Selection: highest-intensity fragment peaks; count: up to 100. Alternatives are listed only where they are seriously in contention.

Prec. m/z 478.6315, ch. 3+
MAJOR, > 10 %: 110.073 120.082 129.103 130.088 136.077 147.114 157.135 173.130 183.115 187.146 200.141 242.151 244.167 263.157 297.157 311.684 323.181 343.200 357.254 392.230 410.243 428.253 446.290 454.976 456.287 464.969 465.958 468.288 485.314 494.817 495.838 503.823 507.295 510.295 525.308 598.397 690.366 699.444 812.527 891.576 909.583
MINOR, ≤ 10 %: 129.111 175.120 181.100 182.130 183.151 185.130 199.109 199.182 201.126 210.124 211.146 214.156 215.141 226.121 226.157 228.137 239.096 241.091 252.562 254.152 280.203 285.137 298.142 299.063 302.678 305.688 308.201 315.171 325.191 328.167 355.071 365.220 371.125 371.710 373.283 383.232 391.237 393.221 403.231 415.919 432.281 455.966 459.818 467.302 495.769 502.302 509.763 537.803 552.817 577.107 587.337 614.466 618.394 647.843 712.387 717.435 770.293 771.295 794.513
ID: QVSLPPLTIQLPK - near certain
Chemical formula: C67H116N16O18; Calculated mass: 1432.8654 Da; Precursor mass error: +5.1 ppm; Explained intensity: 60%; Bond coverage: 11 of 12; Protein match: Fibroleukin (FGL2, Q14314); Protein positions: 58-70
Assignments: 129.103 y1-H2O | 130.088 y1-NH3 | 147.114 y1 | 173.130 int. SL-CO | 183.115 int. SL-H2O | 183.151 int. LP-CO | 187.146 int. LT-CO | 200.141 a2 | 201.126 int. SL | 210.124 b2-H2O | 211.146 int. LP | 214.156 int. IQ-CO | 215.141 int. LT | 226.157 y2-H2O | 228.137 b2 | 242.151 int. IQ | 244.167 y2 | 297.157 b3-H2O | 298.142 b3-NH3 | 308.201 int. LPP | 315.171 b3 | 325.191 int. TIQ-H2O | 343.200 int. TIQ | 357.254 y3 | 410.243 b4-H2O | 428.253 b4 | 446.290 y8-H2O++ | 456.287 int. LTIQ | 467.302 y4-H2O | 468.288 y4-NH3 | 485.314 y4 | 494.817 y9-H2O++ | 503.823 y9++ | 507.295 b5-H2O | 525.308 b5 | 598.397 y5 | 699.444 y6 | 717.435 b7-H2O | 794.513 y7-H2O | 812.527 y7 | 891.576 y8-H2O | 909.583 y8

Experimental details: The sample analysed here came from Homo sapiens. Fragmentation used: HCD.